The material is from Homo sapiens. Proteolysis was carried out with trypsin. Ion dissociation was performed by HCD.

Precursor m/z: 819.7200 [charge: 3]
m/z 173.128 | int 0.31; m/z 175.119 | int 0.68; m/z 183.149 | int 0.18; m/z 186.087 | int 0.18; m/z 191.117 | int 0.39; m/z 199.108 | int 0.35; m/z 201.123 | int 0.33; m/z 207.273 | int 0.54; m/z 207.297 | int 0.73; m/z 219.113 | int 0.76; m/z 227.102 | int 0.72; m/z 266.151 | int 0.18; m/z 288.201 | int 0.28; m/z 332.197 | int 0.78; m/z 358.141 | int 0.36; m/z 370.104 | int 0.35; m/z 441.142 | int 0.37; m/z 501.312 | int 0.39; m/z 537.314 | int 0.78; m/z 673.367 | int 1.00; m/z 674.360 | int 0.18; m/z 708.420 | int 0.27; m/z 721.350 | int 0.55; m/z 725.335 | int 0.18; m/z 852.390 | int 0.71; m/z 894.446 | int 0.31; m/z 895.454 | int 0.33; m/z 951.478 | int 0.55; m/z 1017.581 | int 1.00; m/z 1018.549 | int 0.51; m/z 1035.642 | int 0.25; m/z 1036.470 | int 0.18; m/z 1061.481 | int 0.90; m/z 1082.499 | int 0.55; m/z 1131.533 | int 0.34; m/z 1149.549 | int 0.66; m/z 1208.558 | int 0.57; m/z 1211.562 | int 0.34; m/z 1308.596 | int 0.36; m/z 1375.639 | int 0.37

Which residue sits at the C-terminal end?
Residue: arginine (R).

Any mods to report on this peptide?
Yes, modified as follows: acetylation on the N-terminus.

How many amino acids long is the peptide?
Its length is 21 residues.

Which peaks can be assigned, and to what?
175.119,y1 +R
288.201,y2 +L
501.312,y4 +NV
673.367,y6 +GD
951.478,y8 +MF
1082.499,y9 +M
1211.562,y10 +E
1308.596,y11 +P
721.350,b6
852.390,b7 +M
1036.470,b9 +PS
1149.549,b10 +L
1375.639,b12 +PE
1131.533,b10-H2O
358.141,int. PEM

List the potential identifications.
(+42.01)-LADELHMPSLPEMMFGDNVLR, probability 0.99

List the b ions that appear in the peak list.
b6, b7, b9, b10 and b12.

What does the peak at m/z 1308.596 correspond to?
At m/z 1308.596: y11, corresponding to the last 11 residues (PEMMFGDNVLR), charge 1+.

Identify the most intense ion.
m/z 673.367: y6, the last 6 residues (GDNVLR), charge 1+.